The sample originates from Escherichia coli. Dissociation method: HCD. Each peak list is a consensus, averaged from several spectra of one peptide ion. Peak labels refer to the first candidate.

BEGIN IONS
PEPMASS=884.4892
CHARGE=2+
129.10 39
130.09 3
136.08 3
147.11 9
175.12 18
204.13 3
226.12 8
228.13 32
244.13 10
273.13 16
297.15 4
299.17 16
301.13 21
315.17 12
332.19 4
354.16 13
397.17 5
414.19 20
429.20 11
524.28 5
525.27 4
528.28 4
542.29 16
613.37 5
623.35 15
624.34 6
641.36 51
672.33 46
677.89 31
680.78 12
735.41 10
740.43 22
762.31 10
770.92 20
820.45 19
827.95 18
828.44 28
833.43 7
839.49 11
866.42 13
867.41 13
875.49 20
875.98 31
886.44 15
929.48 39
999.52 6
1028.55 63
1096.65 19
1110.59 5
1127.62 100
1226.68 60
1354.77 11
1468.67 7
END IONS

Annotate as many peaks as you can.
147.11 = y1 +K, 204.13 = y2 +G, 332.19 = y3 +Q, 672.33 = y7, 828.44 = y8 +R, 929.48 = y9 +T, 1028.55 = y10 +V, 1127.62 = y11 +V, 1226.68 = y12 +V, 1354.77 = y13 +K, 677.89 = y13²⁺, 735.41 = y14²⁺ +D, 770.92 = y15²⁺ +A, 827.95 = y16²⁺ +N, 228.13 = b2 +IN, 299.17 = b3 +A, 414.19 = b4 +D, 542.29 = b5 +K, 641.36 = b6 +V, 740.43 = b7 +V, 839.49 = b8 +V, 1096.65 = b10 +TR, 129.10 = y1-H2O, 130.09 = y1-NH3, 315.17 = y3-NH3, 1110.59 = y11-NH3, 397.17 = b4-NH3, 524.28 = b5-H2O, 525.27 = b5-NH3, 623.35 = b6-H2O, 613.37 = a6, 875.49 = prec-H2O²⁺, 875.98 = prec-NH3²⁺, 244.13 = DK internal

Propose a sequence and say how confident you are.
INADKVVVTRPGGEQGK
Estimated confidence: confident, 99%

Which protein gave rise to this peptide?
Lipopolysaccharide export system protein LptA (lptA, P0ADV1), residues 67 to 83.